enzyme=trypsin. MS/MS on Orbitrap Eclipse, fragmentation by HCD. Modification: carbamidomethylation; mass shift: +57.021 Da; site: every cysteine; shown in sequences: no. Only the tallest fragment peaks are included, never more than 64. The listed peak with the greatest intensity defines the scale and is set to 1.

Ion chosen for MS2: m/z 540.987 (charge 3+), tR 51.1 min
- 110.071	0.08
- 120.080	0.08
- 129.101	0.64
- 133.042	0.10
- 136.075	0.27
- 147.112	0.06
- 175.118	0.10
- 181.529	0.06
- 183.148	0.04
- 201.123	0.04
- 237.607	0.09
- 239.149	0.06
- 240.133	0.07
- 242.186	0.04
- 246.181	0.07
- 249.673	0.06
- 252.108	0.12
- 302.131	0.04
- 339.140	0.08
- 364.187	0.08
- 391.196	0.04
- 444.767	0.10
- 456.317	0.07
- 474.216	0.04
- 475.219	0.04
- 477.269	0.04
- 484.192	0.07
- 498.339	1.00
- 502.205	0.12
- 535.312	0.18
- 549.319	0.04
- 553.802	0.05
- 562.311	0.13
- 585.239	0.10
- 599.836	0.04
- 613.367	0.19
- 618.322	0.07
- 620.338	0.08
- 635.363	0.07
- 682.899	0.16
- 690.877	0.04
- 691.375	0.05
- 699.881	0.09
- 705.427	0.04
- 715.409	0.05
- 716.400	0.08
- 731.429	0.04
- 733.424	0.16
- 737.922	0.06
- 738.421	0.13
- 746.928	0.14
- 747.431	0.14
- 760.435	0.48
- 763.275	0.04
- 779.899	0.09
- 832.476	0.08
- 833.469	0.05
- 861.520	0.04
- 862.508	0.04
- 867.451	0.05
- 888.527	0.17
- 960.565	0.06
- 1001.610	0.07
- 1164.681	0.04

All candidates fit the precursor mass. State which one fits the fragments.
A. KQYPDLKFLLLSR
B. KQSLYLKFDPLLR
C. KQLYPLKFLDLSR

Answer: B (KQSLYLKFDPLLR). b and y ions matched to peaks: 3 for A, 15 for B and 3 for C.

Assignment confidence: 0.99
Explained peaks:
| m/z | ion |
|---|---|
| 120.080 | b2-H2O^2+ |
| 136.075 | imm Y |
| 175.118 | y1 |
| 201.123 | int(SL) |
| 239.149 | b2-H2O |
| 240.133 | b2-NH3 |
| 242.186 | int(LK) |
| 249.673 | y4^2+ |
| 364.187 | int(SLY) |
| 391.196 | int(KFD) |
| 444.767 | y7^2+ |
| 477.269 | int(SLYL) |
| 498.339 | y4 |
| 535.312 | precursor-NH3^3+ |
| 553.802 | b9-NH3^2+ |
| 562.311 | b9^2+ |
| 613.367 | y5 |
| 620.338 | b5 |
| 682.899 | y11^2+ |
| 705.427 | a6 |
| 715.409 | b6-H2O |
| 716.400 | b6-NH3 |
| 733.424 | b6 |
| 737.922 | y12-H2O^2+ |
| 738.421 | y12-NH3^2+ |
| 746.928 | y12^2+ |
| 747.431 | y12^2+ M+1 |
| 760.435 | y6 |
| 861.520 | b7 |
| 888.527 | y7 |
| 1001.610 | y8 |
| 1164.681 | y9 |